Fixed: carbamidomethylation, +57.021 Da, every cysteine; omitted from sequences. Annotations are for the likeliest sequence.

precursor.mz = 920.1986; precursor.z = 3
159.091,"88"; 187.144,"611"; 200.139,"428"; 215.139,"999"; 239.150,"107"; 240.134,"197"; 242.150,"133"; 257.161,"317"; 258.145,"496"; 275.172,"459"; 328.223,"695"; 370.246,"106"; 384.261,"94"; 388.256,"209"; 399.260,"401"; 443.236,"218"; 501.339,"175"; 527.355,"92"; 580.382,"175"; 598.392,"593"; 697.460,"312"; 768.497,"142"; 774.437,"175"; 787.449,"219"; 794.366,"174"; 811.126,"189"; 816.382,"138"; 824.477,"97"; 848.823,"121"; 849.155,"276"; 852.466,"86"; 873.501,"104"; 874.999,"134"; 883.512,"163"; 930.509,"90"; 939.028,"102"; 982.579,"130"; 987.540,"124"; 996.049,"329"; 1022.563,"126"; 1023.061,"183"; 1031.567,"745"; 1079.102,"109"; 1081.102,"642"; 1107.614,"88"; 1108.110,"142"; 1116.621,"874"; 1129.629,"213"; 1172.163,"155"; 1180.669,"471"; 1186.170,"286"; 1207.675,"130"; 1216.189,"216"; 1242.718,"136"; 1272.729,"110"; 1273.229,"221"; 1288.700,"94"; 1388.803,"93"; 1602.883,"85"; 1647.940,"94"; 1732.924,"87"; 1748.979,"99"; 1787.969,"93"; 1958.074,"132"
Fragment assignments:
  187.14 a2
  200.14 internal AK
  215.14 b2
  242.15 internal IQ
  257.16 y2-H2O
  258.15 y2-NH3
  275.17 y2
  328.22 b3
  370.25 y3-H2O
  384.26 internal LAKA
  388.26 y3
  399.26 b4
  501.34 y4
  527.36 b5
  580.38 b6-H2O
  598.39 b6
  697.46 b7
  768.50 b8
  774.44 y7
  811.13 y23+++
  824.48 y15++
  848.82 y24+++
  849.16 y24+++ isotope
  873.50 y8
  875.00 y16++
  930.51 y17-NH3++
  939.03 y17++
  987.54 y18-NH3++
  996.05 y18++
  1022.56 y19-H2O++
  1023.06 y19-NH3++
  1031.57 y19++
  1081.10 y20++
  1107.61 y21-H2O++
  1108.11 y21-NH3++
  1116.62 y21++
  1129.63 b22++
  1172.16 y22-NH3++
  1180.67 y22++
  1186.17 b23++
  1207.68 y23-NH3++
  1216.19 y23++
  1242.72 b24++
  1272.73 y24++
  1273.23 y24++ isotope
  1647.94 y15
  1748.98 y16
Peptide: TLLAKAVANQTSATFLRVVGSELIQK (almost certain)
Mods: none
Elemental formula: C123H212N34O37
Calculated mass: 2757.5753 Da
Precursor error: -0.5 ppm
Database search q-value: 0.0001
Measured neutral mass: 2757.574 Da
Order not shown by the fragments: T1-L2, S12-V18, G20-E22, Q25-K26

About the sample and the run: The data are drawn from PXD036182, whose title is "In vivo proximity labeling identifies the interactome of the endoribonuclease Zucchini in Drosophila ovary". Sample species: Drosophila melanogaster. Sample conditions: material: ovary; genotype: transgenic Zucchini-TurboID; treatment: bait: Zucchini-TurboID; extract: streptavidin-enriched biotinylated peptides. Digestion protease: trypsin. Instrument: Orbitrap Eclipse, HCD.